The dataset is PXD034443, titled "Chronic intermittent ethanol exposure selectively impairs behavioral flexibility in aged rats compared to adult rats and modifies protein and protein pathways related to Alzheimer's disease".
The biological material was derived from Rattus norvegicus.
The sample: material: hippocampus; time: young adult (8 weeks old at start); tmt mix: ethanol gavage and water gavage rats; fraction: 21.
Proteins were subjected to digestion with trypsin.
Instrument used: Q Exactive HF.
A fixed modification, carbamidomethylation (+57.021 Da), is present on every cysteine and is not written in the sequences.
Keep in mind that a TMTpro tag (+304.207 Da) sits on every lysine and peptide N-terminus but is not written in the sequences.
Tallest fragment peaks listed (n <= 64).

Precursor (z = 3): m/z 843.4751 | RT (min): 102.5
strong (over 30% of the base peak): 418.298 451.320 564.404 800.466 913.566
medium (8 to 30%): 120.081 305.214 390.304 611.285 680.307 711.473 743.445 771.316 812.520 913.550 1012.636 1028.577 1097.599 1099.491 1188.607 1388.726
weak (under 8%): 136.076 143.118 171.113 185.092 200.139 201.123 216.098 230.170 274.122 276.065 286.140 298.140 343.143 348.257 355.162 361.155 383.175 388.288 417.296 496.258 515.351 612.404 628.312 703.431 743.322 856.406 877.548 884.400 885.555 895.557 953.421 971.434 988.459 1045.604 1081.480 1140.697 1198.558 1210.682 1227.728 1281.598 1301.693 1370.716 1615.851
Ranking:
- IPPMGLDCLSQVTTFLK: 0.99
Calculated mass: 2527.4039 Da; Error: -0.2 ppm; Matched intensity: 80%; Bonds covered: 16 of 16; Source protein: HECT and RLD domain containing E3 ubiquitin protein ligase family member 1 (Herc1, A0A0G2JTT6); Protein positions: 214-230; Organism: Rattus norvegicus; Neutral mass: 2527.403 Da; Residues the ladder does not order: none
Peak annotations:
- imm(F), 120.081
- internal-GL-CO, 143.118
- internal-GL, 171.113
- internal-LS, 201.123
- internal-SQ, 216.098
- internal-CL, 274.122
- internal-DC, 276.065
- internal-GLD, 286.140
- cleaved tag, 305.214
- internal-CLS-H2O, 343.143
- internal-CLS, 361.155
- internal-PPMG, 383.175
- a1, 390.304
- b1, 418.298
- y1, 451.320
- internal-PPMGL, 496.258
- b2, 515.351
- y2, 564.404
- internal-PPMGLD, 611.285
- b3, 612.404
- y3, 711.473
- b4, 743.445
- b5, 800.466
- y4, 812.520
- a6, 885.555
- b6, 913.550
- y5, 913.566
- y6, 1012.636
- b7, 1028.577
- y7, 1140.697
- b8, 1188.607
- y8, 1227.728
- b9, 1301.693
- b10-H2O, 1370.716
- b10, 1388.726
- b12, 1615.851